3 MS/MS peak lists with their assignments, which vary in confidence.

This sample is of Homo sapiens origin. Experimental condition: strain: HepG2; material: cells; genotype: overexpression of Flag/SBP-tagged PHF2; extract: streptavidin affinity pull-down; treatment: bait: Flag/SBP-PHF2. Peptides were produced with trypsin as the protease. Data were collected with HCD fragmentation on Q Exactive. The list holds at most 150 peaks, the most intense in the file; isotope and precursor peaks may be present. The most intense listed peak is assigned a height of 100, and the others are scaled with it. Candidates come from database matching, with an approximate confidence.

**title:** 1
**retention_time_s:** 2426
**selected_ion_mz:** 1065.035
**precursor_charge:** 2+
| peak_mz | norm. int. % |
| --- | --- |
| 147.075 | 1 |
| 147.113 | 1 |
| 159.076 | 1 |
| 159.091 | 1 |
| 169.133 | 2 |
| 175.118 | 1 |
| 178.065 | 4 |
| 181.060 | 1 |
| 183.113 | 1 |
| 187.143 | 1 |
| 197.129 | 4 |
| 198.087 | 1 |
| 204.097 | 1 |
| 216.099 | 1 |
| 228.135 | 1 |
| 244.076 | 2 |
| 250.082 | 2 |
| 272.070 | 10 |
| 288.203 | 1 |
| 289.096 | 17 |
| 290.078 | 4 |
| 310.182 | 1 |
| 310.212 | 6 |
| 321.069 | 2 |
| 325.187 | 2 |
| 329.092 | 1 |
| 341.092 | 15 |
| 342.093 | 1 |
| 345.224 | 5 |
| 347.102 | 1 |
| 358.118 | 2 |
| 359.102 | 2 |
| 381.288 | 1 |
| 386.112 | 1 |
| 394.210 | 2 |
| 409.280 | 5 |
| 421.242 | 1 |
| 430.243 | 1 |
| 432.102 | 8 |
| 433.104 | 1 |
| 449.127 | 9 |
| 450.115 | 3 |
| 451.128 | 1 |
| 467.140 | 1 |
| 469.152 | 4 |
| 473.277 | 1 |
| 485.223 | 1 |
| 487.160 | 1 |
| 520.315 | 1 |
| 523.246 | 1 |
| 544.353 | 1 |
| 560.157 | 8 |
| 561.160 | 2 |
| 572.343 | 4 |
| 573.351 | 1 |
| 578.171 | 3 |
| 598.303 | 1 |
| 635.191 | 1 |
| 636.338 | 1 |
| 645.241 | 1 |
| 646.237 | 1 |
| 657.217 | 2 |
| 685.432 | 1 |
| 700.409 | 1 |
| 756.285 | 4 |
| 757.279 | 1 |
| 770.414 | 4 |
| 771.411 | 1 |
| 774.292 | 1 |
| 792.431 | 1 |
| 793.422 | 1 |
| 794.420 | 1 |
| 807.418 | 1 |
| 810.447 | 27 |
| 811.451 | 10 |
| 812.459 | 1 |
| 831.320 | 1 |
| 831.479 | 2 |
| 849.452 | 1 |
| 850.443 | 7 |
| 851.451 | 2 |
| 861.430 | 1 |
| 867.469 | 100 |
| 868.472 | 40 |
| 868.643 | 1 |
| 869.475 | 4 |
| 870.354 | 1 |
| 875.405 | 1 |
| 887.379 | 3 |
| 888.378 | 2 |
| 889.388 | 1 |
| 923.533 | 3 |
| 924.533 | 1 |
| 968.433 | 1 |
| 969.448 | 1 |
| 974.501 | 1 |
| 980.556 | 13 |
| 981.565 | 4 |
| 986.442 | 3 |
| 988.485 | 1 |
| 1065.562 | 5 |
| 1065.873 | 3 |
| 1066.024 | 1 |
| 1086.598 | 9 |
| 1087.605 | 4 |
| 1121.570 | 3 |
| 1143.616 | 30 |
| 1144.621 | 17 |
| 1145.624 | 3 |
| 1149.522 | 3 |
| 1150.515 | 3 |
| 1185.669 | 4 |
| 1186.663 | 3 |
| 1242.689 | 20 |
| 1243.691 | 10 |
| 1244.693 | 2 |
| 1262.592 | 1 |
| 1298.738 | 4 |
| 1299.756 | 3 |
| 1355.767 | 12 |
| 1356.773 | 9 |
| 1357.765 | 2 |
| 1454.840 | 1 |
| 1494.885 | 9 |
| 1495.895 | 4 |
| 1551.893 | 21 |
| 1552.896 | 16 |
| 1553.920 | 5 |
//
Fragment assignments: 169.133 = PV-28 internal, 175.118 = y1, 197.129 = PV internal, 272.070 = b2-18, 288.203 = y2, 289.096 = C(cam)Q internal, 290.078 = b2, 310.212 = PVL internal, 321.069 = C(cam)C(cam) internal, 325.187 = QPV internal, 394.210 = PPQA internal, 409.280 = PVLV internal, 432.102 = b3-18, 433.104 = b3-18 M+1, 449.127 = C(cam)C(cam)Q internal, 450.115 = b3, 473.277 = VYIP internal, 560.157 = b4-18, 561.160 = b4-18 M+1, 572.343 = PVLVY internal, 573.351 = PVLVY internal M+1, 578.171 = b4, 657.217 = b5-18, 685.432 = PVLVYI internal, 756.285 = b6-18, 770.414 = y6, 771.411 = y6 M+1, 774.292 = b6, 831.479 = y14-18^2, 849.452 = y7-18, 850.443 = y7-17, 851.451 = y7-17 M+1, 867.469 = y7, 868.472 = y7 M+1, 869.475 = y7 M+2, 870.354 = b7-17, 887.379 = b7, 888.378 = b7 M+1, 889.388 = b7 M+2, 968.433 = b8-18, 980.556 = y8, 981.565 = y8 M+1, 986.442 = b8, 1143.616 = y9, 1144.621 = y9 M+1, 1145.624 = y9 M+2, 1149.522 = b9, 1242.689 = y10, 1243.691 = y10 M+1, 1244.693 = y10 M+2, 1262.592 = b10, 1355.767 = y11, 1356.773 = y11 M+1, 1357.765 = y11 M+2, 1454.840 = y12, 1551.893 = y13, 1552.896 = y13 M+1
Sequence: EC(cam)C(cam)QPVLVYIPPQAE(cam)LR
Estimated confidence: 45%

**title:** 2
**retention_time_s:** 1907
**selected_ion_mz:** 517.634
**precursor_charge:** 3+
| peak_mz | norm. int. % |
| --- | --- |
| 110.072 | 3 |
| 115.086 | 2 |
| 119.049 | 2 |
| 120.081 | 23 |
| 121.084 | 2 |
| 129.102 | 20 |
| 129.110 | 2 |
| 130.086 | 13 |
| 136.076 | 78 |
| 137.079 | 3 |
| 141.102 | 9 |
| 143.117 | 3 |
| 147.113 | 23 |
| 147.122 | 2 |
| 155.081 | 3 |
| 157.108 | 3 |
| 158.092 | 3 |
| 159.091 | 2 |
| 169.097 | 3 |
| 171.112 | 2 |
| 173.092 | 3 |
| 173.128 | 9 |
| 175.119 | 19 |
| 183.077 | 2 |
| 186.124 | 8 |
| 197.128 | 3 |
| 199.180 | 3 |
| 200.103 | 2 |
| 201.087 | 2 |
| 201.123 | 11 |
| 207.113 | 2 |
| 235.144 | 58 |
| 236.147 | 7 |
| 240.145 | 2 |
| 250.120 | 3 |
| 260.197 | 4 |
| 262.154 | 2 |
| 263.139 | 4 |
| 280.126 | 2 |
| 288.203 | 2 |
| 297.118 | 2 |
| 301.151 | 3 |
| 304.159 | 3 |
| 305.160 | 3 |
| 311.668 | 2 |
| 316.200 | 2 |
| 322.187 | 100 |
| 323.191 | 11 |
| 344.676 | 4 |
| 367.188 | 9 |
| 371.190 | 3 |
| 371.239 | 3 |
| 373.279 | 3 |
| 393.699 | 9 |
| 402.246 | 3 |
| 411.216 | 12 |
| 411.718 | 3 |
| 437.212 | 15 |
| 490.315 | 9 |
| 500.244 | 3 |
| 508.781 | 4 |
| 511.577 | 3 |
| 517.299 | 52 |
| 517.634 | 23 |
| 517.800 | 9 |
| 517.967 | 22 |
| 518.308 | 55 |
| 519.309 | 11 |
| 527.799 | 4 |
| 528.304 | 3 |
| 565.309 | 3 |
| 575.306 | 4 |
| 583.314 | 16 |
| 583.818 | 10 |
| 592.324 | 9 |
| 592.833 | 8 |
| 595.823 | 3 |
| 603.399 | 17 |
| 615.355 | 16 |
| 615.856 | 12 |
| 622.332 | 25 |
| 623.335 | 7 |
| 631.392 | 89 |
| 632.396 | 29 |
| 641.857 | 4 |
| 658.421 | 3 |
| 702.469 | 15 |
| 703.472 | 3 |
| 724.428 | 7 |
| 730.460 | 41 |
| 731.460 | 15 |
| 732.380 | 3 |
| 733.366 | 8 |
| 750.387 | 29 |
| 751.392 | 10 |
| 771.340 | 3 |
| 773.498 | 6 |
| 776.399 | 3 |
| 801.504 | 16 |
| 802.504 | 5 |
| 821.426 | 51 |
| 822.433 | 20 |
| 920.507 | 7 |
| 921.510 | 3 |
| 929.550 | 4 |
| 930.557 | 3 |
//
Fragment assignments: 120.081 = immonium F, 121.084 = immonium F M+1, 143.117 = VA-28 internal, 157.108 = y1-18, 158.092 = y1-17, 171.112 = VA internal, 175.119 = y1, 186.124 = b3^2, 200.103 = AQ internal, 301.151 = K(cam)D internal, 305.160 = y2-17, 311.668 = y4^2, 316.200 = b5^2, 322.187 = y2, 323.191 = y2 M+1, 367.188 = y5-17^2, 371.239 = b3, 411.216 = y6^2, 411.718 = y6^2 M+1, 437.212 = y3, 500.244 = AQK(cam)D internal, 508.781 = y8-17^2, 517.634 = precursor^3, 517.967 = precursor^3 M+1, 603.399 = a5, 615.355 = b10^2, 615.856 = b10^2 M+1, 622.332 = y4, 623.335 = y4 M+1, 631.392 = b5, 632.396 = b5 M+1, 702.469 = a6, 703.472 = a6 M+1, 730.460 = b6, 731.460 = b6 M+1, 732.380 = y5-18, 733.366 = y5-17, 750.387 = y5, 751.392 = y5 M+1, 773.498 = a7, 801.504 = b7, 802.504 = b7 M+1, 821.426 = y6, 822.433 = y6 M+1, 929.550 = b8, 930.557 = b8 M+1
Sequence: RLTFLVAQK(cam)DFR
Estimated confidence: 75%

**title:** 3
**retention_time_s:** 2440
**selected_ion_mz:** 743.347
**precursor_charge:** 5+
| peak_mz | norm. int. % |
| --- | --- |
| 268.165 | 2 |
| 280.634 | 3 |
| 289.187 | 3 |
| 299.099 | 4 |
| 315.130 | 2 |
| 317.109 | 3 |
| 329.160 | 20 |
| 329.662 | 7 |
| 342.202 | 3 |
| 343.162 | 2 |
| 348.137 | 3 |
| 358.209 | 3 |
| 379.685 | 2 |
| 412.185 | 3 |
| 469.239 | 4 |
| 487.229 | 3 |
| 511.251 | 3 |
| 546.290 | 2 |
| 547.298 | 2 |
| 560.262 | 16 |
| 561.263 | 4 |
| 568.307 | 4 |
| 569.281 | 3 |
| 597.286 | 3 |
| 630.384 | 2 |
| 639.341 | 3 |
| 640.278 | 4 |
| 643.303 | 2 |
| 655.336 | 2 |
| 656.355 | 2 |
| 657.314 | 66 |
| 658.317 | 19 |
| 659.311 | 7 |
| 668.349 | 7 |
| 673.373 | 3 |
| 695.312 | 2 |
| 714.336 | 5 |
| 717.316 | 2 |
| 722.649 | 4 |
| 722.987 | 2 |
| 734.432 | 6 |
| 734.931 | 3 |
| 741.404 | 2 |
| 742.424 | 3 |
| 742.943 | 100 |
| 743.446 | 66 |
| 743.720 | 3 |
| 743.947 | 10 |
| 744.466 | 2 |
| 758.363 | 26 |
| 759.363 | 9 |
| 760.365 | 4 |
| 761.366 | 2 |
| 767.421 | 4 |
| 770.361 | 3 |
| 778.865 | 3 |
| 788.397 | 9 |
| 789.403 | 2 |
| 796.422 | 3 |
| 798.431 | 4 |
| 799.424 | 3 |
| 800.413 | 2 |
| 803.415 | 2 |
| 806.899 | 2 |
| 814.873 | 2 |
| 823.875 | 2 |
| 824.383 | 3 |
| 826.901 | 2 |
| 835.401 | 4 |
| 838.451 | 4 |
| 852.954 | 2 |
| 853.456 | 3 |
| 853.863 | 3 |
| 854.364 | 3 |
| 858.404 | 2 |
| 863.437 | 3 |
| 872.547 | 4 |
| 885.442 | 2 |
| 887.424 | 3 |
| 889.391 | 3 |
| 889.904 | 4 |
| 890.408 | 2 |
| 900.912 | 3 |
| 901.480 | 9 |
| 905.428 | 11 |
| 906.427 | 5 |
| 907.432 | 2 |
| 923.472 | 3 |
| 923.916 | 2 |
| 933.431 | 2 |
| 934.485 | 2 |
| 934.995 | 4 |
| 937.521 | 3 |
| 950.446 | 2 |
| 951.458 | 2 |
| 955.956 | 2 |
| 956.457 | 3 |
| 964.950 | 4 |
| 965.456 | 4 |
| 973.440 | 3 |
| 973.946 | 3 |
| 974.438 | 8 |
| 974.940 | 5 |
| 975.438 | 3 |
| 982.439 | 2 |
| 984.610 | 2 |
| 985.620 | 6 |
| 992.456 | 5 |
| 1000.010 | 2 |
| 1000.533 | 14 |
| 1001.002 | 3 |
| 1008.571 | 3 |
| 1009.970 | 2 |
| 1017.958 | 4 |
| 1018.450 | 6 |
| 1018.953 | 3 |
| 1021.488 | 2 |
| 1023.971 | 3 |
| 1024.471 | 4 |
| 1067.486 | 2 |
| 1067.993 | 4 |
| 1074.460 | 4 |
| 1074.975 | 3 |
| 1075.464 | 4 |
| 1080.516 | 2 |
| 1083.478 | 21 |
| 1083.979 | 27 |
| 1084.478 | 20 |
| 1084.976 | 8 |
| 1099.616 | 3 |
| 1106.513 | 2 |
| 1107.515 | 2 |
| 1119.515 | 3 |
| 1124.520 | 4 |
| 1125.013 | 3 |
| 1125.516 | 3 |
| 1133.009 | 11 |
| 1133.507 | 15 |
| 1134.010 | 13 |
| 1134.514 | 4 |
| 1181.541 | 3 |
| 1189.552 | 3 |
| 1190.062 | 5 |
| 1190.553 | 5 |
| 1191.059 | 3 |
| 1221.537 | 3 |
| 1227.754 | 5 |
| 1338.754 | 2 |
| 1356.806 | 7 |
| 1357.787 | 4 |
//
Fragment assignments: 280.634 = y4^2, 299.099 = DNS-18 internal, 317.109 = DNS internal, 329.160 = y5^2, 329.662 = y5^2 M+1, 342.202 = LLD internal, 343.162 = LDN internal, 348.137 = b3-18, 379.685 = y6^2, 560.262 = y4, 561.263 = y4 M+1, 640.278 = y5-17, 657.314 = y5, 658.317 = y5 M+1, 659.311 = y11-17^2, 722.649 = b20^3, 722.987 = b20^3 M+1, 758.363 = y6, 759.363 = y6 M+1, 760.365 = y6 M+2, 761.366 = y6 M+3, 853.863 = b15^2, 854.364 = b15^2 M+1, 887.424 = y7-18, 889.391 = b16^2, 905.428 = y7, 906.427 = y7 M+1, 907.432 = y7 M+2, 923.916 = b17-18^2, 973.440 = b18-18^2, 973.946 = b18-18^2 M+1, 974.438 = y8-18, 975.438 = y8-18 M+1, 982.439 = b18^2, 992.456 = y8, 1018.450 = b9, 1074.460 = b20-18^2, 1074.975 = b20-17^2, 1083.478 = b20^2, 1083.979 = b20^2 M+1, 1084.478 = b20^2 M+2, 1084.976 = b20^2 M+3, 1106.513 = y9, 1107.515 = y9 M+1, 1133.009 = b21^2, 1133.507 = b21^2 M+1, 1134.010 = b21^2 M+2, 1134.514 = b21^2 M+3, 1189.552 = b22^2, 1190.062 = b22^2 M+1, 1221.537 = y10
Sequence: MSFSSNLNHYGMTHVASVSDVLLDNSFTPPC(cam)QR as its M+1 isotope
Estimated confidence: 90%